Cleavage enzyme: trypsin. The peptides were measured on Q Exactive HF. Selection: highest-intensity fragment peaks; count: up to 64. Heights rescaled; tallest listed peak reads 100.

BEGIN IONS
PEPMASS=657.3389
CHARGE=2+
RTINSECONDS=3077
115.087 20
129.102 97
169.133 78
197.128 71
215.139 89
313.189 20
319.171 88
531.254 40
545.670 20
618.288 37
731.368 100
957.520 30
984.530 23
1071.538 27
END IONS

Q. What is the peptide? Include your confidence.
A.
1. ELSGPVLSPDGSR (confidence 99%)

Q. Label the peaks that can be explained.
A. 731.368 [y7], 215.139 [a2], 319.171 [y3], 169.133 [int. PV-CO], 197.128 [int. PV], 531.254 [y5], 618.288 [y6], 1071.538 [y11], 984.530 [y10]